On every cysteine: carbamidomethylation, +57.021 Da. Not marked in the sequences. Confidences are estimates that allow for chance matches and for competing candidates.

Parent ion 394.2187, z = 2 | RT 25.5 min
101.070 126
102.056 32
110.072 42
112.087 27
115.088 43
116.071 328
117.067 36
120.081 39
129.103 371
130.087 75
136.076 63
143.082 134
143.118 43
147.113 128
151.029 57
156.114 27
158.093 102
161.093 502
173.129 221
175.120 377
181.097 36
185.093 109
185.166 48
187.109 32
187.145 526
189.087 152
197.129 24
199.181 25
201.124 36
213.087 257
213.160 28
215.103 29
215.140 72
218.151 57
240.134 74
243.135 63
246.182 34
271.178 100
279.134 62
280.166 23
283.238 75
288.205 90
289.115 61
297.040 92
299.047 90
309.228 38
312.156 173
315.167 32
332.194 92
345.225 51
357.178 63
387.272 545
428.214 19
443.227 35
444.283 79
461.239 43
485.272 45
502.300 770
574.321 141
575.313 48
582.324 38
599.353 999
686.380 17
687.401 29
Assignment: TSPDVLR (99%)
Mods: none | Chemical formula: C33H58N10O12 | Precursor error: -0.9 ppm | Matched intensity: 54% | Backbone bonds with an ion: 6 of 6
Annotation: 175.120 (y1 +R), 288.205 (y2 +L), 387.272 (y3 +V), 502.300 (y4 +D), 599.353 (y5 +P), 686.380 (y6 +S), 189.087 (b2 +TS), 158.093 (y1-NH3), 271.178 (y2-NH3), 485.272 (y4-NH3), 582.324 (y5-NH3), 161.093 (a2), 185.093 (internal SP), 185.166 (internal VL-CO), 187.109 (internal DV-CO), 213.087 (internal PD), 213.160 (internal VL), 215.103 (internal DV), 312.156 (internal PDV), 112.087 (imm. R-NH3)
Likely co-fragmented peptide: TLLENAK [z=2] - 147.113 (y1), 215.140 (b2), 218.151 (y2), 332.194 (y3), 461.239 (y4), 574.321 (y5), 687.401 (y6)

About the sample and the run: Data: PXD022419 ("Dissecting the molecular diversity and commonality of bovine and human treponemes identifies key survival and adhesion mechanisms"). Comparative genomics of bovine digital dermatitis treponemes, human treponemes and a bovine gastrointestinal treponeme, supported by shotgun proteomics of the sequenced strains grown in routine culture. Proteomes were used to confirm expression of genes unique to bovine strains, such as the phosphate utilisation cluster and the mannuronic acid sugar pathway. Sample details: material: cell pellet. The enzyme used for digestion was trypsin. The instrument was Q Exactive.